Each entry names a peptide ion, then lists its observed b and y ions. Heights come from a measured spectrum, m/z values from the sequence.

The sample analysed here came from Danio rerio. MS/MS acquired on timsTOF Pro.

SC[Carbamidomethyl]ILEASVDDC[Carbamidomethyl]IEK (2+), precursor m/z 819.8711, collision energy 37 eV
248.0699  27 b2+
276.1554  55 y2+
361.1540  75 b3+
389.2395  16 y3+
474.2381  13 b4+
549.2701  99 y4+
603.2807  44 b5+
664.2971  62 y5+
674.3178  13 b6+
761.3498  90 b7+
779.3240  34 y6+
878.3924  100 y7+
965.4244  64 y8+
975.4452  26 b9+
1036.4615  77 y9+
1165.5042  81 y10+
1278.5883  88 y11+
1391.6722  14 y12+
1551.7029  12 y13+

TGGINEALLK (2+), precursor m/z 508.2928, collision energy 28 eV
216.0979  12 b3+
260.1969  32 y2+
329.1819  9 b4+
373.2809  26 y3+
443.2249  9 b5+
444.3181  46 y4+
572.2675  10 b6+
573.3607  3 y5+
643.3046  8 b7+
687.4036  2 y6+
756.3887  3 b8+
800.4876  27 y7+
857.5091  100 y8+
869.4727  3 b9+
914.5306  1 y9+

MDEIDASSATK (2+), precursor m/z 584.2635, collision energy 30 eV
247.0747  21 b2+
248.1605  11 y2+
319.1976  10 y3+
376.1173  34 b3+
406.2296  23 y4+
489.2014  10 b4+
493.2617  35 y5+
564.2988  31 y6+
604.2283  6 b5+
675.2654  10 b6+
679.3257  100 y7+
762.2974  8 b7+
792.4098  27 y8+
921.4524  8 y9+
1036.4794  18 y10+

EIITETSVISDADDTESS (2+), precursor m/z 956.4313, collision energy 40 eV
243.1339  59 b2+
322.1245  26 y3+
356.2180  32 b3+
423.1722  32 y4+
457.2657  15 b4+
538.1991  72 y5+
586.3083  59 b5+
653.2261  100 y6+
687.3560  78 b6+
724.2632  27 y7+
774.3880  29 b7+
839.2901  36 y8+
873.4564  28 b8+
926.3221  63 y9+
986.5405  51 b9+
1039.4062  31 y10+
1073.5725  42 b10+
1138.4746  17 y11+
1188.5994  26 b11+
1225.5066  33 y12+

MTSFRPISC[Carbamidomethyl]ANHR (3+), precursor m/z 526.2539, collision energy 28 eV
312.1521  7 b5++
312.1779  11 y2+
320.1275  9 b3+
329.1479  19 y5++
372.6639  11 y6++
426.2208  14 y3+
460.7366  19 b8++
477.7323  16 y8++
497.2579  21 y4+
555.7829  30 y9++
623.2970  10 b5+
629.3171  28 y10++
657.2886  15 y5+
672.8331  100 y11++
723.3569  75 y12++
744.3206  16 y6+
833.4338  3 b7+
857.4047  3 y7+
920.4658  3 b8+
954.4574  22 y8+

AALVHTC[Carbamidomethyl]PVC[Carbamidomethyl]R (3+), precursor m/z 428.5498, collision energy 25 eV
266.1390  39 y4++
335.1496  60 y2+
434.2180  28 y3+
465.2076  100 y7++
492.2929  13 b5+
514.7419  54 y8++
531.2708  85 y4+
555.2651  50 b10++
571.2839  82 y9++
606.8024  44 y10++
691.3015  42 y5+
753.3712  12 b7+
792.3491  77 y6+
929.4080  24 y7+

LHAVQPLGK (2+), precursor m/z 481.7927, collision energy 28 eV
204.1343  12 y2+
251.1503  30 b2+
317.2183  9 y3+
322.1874  48 b3+
414.2711  94 y4+
421.2558  24 b4+
542.3297  14 y5+
549.3143  57 b5+
641.3981  16 y6+
646.3671  22 b6+
712.4352  100 y7+
759.4512  8 b7+
816.4727  3 b8+
849.4941  3 y8+

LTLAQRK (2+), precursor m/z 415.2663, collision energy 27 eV
215.1390  3 b2+
303.2139  3 y2+
399.2602  3 b4+
431.2725  13 y3+
502.3096  54 y4+
527.3188  3 b5+
615.3937  100 y5+
683.4199  1 b6+
716.4413  37 y6+

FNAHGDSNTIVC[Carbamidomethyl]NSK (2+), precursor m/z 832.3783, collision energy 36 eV
234.1448  16 y2+
262.1186  42 b2+
333.1557  19 b3+
348.1877  100 y3+
470.2146  74 b4+
508.2184  61 y4+
527.2361  48 b5+
607.2868  38 y5+
642.2631  7 b6+
720.3709  15 y6+
729.2951  23 b7+
821.4186  21 y7+
843.3380  15 b8+
935.4615  27 y8+
944.3857  26 b9+
1022.4935  29 y9+
1057.4697  21 b10+
1137.5205  6 y10+
1156.5382  32 b11+
1194.5419  20 y11+
1316.5688  9 b12+
1331.6008  7 y12+
1517.6438  16 b14+

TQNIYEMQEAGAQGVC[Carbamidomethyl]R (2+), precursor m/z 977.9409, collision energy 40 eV
230.1135  17 b2+
335.1496  60 y2+
344.1565  97 b3+
434.2180  7 y3+
457.2405  100 b4+
491.2395  66 y4+
619.2980  49 y5+
620.3038  22 b5+
690.3351  17 y6+
747.3566  34 y7+
749.3464  70 b6+
818.3937  69 y8+
880.3869  7 b7+
947.4363  9 y9+
1008.4455  6 b8+
1075.4949  23 y10+
1137.4882  23 b9+
1206.5354  22 y11+
1208.5253  7 b10+
1265.5466  2 b11+
1335.5780  5 y12+
1336.5837  1 b12+
1464.6423  10 b13+
1498.6414  10 y13+
1521.6638  1 b14+
1611.7253  1 y14+

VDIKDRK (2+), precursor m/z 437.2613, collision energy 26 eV
303.2139  24 y2+
418.2408  35 y3+
546.3358  100 y4+
571.3086  14 b5+
659.4199  32 y5+
727.4097  6 b6+
774.4468  41 y6+

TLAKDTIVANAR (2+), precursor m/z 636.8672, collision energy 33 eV
215.1390  16 b2+
246.1561  15 y2+
286.1761  28 b3+
360.1990  14 y3+
414.2711  11 b4+
431.2361  52 y4+
529.2980  48 b5+
530.3045  57 y5+
630.3457  30 b6+
643.3886  26 y6+
743.4298  8 b7+
744.4363  65 y7+
842.4982  8 b8+
859.4632  100 y8+
913.5353  6 b9+
987.5582  18 y9+
1058.5953  7 y10+
1171.6793  3 y11+

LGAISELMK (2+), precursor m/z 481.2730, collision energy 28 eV
242.1499  28 b3+
278.1533  35 y2+
355.2340  4 b4+
391.2374  40 y3+
442.2660  10 b5+
520.2800  25 y4+
571.3086  16 b6+
607.3120  61 y5+
684.3926  11 b7+
720.3961  20 y6+
791.4332  32 y7+
848.4546  100 y8+